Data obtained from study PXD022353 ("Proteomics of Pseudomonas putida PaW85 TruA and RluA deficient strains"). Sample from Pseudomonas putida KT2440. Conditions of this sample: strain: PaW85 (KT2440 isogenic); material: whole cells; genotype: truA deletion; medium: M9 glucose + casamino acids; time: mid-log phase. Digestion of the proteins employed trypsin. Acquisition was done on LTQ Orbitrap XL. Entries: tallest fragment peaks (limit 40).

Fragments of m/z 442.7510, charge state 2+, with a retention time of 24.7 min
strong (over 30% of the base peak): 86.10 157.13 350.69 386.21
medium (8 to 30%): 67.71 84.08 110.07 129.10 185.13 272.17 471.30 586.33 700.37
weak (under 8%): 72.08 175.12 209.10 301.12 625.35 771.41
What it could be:
  LANDAKPR [0.99]
Calculated mass: 883.4876 Da
Precursor error: -0.1 ppm
Backbone bonds with an ion: 6 of 7
Species: Pseudomonas putida
Order taken from the database: A5-K6
Fragment matches: 86.10 (imm L/I), 386.21 (y7++), 157.13 (a2), 350.69 (y6++), 700.37 (y6), 185.13 (b2), 471.30 (y4), 272.17 (y2), 586.33 (y5), 84.08 (imm K-NH3), 771.41 (y7), 175.12 (y1), 301.12 (int AND)